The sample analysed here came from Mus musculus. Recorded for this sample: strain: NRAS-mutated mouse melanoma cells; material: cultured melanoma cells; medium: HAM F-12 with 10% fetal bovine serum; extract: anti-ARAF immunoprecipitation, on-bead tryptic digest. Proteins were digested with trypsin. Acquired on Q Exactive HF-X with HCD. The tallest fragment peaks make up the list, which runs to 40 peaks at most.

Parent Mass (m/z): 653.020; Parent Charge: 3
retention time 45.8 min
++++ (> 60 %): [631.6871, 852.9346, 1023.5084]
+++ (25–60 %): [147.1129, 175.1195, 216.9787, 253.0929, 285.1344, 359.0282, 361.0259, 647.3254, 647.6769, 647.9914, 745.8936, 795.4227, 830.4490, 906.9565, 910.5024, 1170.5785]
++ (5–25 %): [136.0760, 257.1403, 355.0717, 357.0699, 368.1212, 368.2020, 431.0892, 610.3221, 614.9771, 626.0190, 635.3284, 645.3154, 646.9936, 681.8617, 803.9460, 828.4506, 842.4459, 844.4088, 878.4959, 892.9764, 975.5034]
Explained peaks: 631.6871 parent-CH4SO+++, 795.4227 b14-NH3++, 147.1129 y1, 830.4490 b8-H2O, 910.5024 y16++, 878.4959 y16-CH4SO++, 803.9460 b14++, 368.2020 b7++
Candidate: HGVGRIDIVENRFIGM[Oxidation]K
How sure: fairly confident, 90%
Alternatives: none found
Mods: oxidation on M16
Elemental formula: C85H141N27O24S
Calculated mass: 1956.0363 Da
Backbone bonds with an ion: 4 of 16
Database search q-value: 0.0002
Precursor neutral mass: 1956.038 Da